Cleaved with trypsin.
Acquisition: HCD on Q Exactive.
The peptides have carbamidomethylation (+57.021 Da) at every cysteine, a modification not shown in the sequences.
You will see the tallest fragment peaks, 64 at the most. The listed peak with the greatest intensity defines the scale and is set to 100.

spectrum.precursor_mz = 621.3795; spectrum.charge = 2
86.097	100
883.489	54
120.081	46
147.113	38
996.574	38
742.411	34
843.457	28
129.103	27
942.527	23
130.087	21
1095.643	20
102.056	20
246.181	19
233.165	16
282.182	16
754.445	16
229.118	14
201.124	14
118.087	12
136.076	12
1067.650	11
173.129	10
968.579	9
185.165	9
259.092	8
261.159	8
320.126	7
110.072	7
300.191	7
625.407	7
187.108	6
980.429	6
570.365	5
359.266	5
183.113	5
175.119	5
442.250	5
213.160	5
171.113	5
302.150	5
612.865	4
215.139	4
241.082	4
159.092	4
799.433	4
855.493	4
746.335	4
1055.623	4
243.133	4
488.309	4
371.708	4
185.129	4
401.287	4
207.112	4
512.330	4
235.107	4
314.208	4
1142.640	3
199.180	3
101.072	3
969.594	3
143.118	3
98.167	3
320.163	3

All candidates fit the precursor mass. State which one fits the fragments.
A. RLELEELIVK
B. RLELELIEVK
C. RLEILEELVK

Answer: C

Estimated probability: 98%
Peak labels: imm(L/I) (86.097); imm(E) (102.056); y1-18 (129.103); y1-17 (130.087); y1 (147.113); internal-LV-28 (185.165); internal-LV (213.160); internal-LE-28 (215.139); internal-EE-18 (241.082); internal-LE (243.133); y2 (246.181); internal-EE (259.092); y3 (359.266); b7^2 (442.250); y4 (488.309); prec-17^2 (612.865); b5 (625.407); b6 (754.445); a7 (855.493); b7 (883.489); a8 (968.579); b8 (996.574); a9 (1067.650); b9 (1095.643)